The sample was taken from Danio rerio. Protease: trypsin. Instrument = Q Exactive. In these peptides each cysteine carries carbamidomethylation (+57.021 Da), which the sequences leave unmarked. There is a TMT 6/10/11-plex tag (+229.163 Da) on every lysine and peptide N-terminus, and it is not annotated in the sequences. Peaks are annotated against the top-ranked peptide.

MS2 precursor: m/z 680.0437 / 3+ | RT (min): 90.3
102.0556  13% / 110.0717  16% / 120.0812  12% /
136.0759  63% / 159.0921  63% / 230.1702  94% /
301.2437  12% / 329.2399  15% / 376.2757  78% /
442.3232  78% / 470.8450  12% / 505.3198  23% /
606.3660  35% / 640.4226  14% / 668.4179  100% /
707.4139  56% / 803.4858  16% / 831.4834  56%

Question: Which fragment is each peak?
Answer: 376.2757 y1 +K, 505.3198 y2 +E, 606.3660 y3 +T, 707.4139 y4 +T, 329.2399 b1 +V, 442.3232 b2 +L, 668.4179 b4 +PE, 831.4834 b5 +Y, 301.2437 a1, 640.4226 a4, 803.4858 a5, 102.0556 imm E, 136.0759 imm Y, 159.0921 imm W, 230.1702 whole tag

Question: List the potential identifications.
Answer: VLPEYLSNWTTEK - 99%

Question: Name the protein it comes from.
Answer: Apoptosis-inducing factor 1, mitochondrial (aifm1, A0A8M2BCB6), residues 480 to 492.

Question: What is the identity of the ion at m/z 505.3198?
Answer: m/z 505.3198 is labelled y2, which refers to the last 2 residues (EK), charge 1+.

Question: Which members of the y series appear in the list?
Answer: y1, y2, y3 and y4.